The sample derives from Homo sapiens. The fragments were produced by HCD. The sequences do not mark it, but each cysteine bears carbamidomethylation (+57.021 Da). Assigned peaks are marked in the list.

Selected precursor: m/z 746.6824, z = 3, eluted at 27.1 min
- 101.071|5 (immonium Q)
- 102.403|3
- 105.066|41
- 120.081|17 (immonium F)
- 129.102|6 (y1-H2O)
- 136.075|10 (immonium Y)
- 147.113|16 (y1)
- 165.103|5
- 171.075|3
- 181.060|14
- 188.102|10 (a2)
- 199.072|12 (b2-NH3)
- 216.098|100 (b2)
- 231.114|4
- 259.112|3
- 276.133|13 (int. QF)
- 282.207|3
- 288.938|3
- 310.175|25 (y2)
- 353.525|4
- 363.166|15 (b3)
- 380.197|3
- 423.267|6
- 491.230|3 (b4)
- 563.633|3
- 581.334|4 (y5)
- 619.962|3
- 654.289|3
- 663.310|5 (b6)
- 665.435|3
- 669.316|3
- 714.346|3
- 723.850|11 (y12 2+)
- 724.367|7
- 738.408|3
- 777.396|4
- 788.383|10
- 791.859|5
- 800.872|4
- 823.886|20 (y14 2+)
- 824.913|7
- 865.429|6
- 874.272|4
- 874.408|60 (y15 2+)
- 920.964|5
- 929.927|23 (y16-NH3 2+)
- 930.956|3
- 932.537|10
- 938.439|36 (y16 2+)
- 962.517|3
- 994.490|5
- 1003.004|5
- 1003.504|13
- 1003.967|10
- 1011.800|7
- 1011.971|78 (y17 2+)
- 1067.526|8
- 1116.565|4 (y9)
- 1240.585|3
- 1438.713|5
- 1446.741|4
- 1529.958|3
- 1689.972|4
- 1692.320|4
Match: SQFQTAESENRSYEGTLYK, probability 99%
Formula: C96H144N26O36 | Monoisotopic mass: 2237.0237 Da | Mass error: +0.8 ppm | Bonds covered: 10 of 18 | Observed mass: 2237.025 Da